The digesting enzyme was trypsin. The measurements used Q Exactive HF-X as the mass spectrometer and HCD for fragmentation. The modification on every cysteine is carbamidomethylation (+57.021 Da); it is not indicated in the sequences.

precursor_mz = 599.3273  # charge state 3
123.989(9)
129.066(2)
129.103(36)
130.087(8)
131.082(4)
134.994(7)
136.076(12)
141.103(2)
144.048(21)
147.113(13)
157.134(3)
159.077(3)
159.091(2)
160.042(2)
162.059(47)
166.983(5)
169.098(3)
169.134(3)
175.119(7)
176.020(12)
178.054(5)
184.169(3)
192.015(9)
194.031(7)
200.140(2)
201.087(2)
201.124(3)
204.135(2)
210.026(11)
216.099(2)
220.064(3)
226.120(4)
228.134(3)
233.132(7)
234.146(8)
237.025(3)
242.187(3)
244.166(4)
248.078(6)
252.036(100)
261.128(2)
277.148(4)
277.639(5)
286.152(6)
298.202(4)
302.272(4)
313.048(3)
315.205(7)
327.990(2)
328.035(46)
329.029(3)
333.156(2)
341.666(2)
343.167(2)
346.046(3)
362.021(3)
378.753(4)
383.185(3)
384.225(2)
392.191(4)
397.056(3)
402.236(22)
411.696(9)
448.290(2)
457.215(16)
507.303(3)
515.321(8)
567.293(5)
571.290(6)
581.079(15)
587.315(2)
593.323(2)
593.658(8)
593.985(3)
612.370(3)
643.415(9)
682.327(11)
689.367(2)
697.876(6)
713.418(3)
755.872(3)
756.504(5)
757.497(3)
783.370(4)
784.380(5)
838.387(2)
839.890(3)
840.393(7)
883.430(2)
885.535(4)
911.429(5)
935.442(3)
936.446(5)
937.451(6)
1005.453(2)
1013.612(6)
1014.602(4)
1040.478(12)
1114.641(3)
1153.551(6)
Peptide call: [Formyl]-TGRNPQTGAEIKIPASK
How sure: 70%
Neutral mass: 1794.960 Da
Fragment ions:
| m/z | ion |
|---|---|
| 129.103 | y1-18 |
| 402.236 | y4 |
| 457.215 | b4 |
| 147.113 | y1 |
| 1040.478 | b10 |
| 682.327 | b6 |
| 411.696 | b8-18^2 |
| 643.415 | y6 |
| 593.658 | prec-17^3 |
| 515.321 | y5 |
| 130.087 | y1-17 |
| 234.146 | y2 |
| 840.393 | b8 |
| 1153.551 | b11 |
| 1013.612 | y10 |
| 697.876 | b13^2 |
| 756.504 | y7 |
| 911.429 | b9 |
| 277.639 | b5^2 |
| 392.191 | b7^2 |
| 378.753 | y7^2 |
| 783.370 | b7 |
| 885.535 | y8 |
| 159.077 | a2 |
| 1114.641 | y11 |
| 383.185 | b7-18^2 |
| 507.303 | y10^2 |
| 689.367 | b13-17^2 |
| 341.666 | b6^2 |
| 593.323 | prec-18^3 |
| 384.225 | y4-18 |
| 333.156 | b6-17^2 |
| 343.167 | b3 |